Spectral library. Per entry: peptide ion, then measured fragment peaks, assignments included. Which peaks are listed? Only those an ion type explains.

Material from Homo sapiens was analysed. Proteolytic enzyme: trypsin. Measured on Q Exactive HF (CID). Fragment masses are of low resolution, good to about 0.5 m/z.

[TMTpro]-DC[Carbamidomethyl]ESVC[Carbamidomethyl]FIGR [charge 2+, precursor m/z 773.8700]
  420.3, 51% b1
  492.4, 10% y4
  580.3, 11% b2
  635.4, 8% y5-NH3
  652.3, 17% y5
  709.3, 39% b3
  765.1, 75% p-H2O^2
  796.4, 12% b4
  838.4, 47% y7
  839.4, 10% y7+i
  877.5, 9% b5-H2O
  895.4, 24% b5
  967.4, 10% y8
  1055.5, 20% b6
  1127.5, 100% y9
  1128.5, 23% y9+i
  1202.5, 17% b7
  1315.6, 17% b8
  1372.6, 15% b9
Reliability: 99%

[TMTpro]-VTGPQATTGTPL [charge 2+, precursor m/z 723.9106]
  229.1, 25% y2
  330.2, 3% y3
  387.2, 2% y4
  404.2, 8% b1
  488.3, 3% y5
  589.3, 6% y6
  715.0, 100% p-H2O^2
  787.4, 2% b5
  858.5, 6% b6
  959.5, 6% b7
  1060.6, 7% b8
  1061.6, 2% b8+i
  1117.6, 4% b9
  1218.6, 86% b10
  1219.7, 18% b10+i
Reliability: 99%